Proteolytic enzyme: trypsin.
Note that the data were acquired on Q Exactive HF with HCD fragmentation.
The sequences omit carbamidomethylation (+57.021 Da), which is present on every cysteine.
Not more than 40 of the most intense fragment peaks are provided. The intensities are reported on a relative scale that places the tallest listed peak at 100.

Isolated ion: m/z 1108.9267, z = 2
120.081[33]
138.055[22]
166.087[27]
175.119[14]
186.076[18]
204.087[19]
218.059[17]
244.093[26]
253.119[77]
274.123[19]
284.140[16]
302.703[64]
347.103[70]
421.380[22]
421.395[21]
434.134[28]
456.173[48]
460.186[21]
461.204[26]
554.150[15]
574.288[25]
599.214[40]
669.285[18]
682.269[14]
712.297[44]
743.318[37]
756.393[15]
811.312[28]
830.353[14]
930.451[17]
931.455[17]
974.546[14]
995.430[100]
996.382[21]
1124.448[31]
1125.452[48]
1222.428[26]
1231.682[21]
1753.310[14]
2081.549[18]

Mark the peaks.
y1 166.087 | y2 253.119 | y5 599.214 | y6 712.297 | y8 995.430 | b2 244.093 | b4 554.150 | b10 1222.428 | b4-H3PO4 456.173 | b6-H3PO4 682.269 | b7-H3PO4 811.312 | b9-H3PO4 996.382 | b10-H3PO4 1124.448 | internal CG 218.059 | internal LC 274.123 | internal PW 284.140 | internal CGE 347.103 | internal CGES 434.134 | internal LCGE 460.186 | internal PEEGQQ 669.285 | internal PWLCGE 743.318 | imm(F) 120.081

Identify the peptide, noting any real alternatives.
NEET[Phospho]PEEGQQPWLCGESF 0.99

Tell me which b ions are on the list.
b2, b4 and b10.